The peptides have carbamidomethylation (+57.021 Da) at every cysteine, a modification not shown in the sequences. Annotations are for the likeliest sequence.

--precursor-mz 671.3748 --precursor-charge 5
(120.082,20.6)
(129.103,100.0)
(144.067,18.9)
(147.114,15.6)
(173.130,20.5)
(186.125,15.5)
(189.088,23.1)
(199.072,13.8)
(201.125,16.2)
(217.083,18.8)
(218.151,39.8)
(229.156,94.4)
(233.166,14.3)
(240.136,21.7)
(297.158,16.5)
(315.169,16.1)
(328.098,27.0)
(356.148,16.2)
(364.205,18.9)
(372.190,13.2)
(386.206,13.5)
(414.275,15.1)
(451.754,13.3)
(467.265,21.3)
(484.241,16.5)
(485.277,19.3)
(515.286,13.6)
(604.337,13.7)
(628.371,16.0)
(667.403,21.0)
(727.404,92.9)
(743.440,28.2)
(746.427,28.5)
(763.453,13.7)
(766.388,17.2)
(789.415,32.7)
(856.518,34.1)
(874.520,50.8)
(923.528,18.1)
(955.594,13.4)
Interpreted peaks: 120.08 is imm(F) | 129.10 is y1-18 | 147.11 is y1 | 201.13 is y2-17 | 218.15 is y2 | 386.21 is y7-18(2+) | 451.75 is y8(2+) | 604.34 is y5 | 667.40 is b11(2+) | 746.43 is b6 | 766.39 is y14(2+) | 789.42 is y7 | 874.52 is b7
What it could be: {"IIREAYKKAFLFVNKGLNTDELGQKEEAK": "90%"}
Explained intensity: 37%
Bond coverage: 9 of 28
From protein: Spartin (SPART, Q8N0X7)
Protein's organism: Homo sapiens

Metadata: Derived from Homo sapiens. Digestion protease: trypsin. Fragment ions were generated by HCD.